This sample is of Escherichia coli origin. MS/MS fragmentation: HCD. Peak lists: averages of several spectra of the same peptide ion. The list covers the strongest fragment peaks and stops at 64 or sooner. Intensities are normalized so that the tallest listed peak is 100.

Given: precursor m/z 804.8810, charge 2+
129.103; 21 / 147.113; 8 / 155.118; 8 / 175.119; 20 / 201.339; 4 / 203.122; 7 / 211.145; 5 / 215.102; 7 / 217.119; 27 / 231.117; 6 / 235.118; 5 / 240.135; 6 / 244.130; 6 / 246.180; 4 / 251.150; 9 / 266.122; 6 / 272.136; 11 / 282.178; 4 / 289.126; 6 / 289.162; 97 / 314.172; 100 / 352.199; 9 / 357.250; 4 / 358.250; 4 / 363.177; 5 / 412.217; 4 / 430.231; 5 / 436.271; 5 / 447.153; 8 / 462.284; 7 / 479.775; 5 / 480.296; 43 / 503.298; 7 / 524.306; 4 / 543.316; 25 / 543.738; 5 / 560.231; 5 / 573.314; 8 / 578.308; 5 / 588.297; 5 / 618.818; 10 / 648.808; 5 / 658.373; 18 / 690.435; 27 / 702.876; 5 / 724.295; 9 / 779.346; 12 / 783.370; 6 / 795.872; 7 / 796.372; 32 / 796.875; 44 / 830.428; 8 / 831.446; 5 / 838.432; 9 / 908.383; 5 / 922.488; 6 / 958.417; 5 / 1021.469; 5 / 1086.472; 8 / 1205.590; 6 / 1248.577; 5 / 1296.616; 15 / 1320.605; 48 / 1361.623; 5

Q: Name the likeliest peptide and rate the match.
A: VMNSRLEFNNDNR
Posterior probability: 99%

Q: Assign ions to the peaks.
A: 289.162 is y2; 1320.605 is b11; 796.875 is precursor-17^2 isotope; 796.372 is precursor-17^2; 175.119 is y1; 779.346 is y6; 272.136 is y2-17; 830.428 is b7; 795.872 is precursor-18^2; 203.122 is a2; 1205.590 is b10; 231.117 is b2; 1021.469 is y8; 1361.623 is y11-17; 588.297 is b5; 831.446 is b7 isotope; 908.383 is y7

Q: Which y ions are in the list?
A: y1, y2, y6, y7 and y8.

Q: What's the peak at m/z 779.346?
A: It is y6 at m/z 779.346: the last 6 residues (FNNDNR), charge 1+.

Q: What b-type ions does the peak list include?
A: b2, b5, b7, b10 and b11.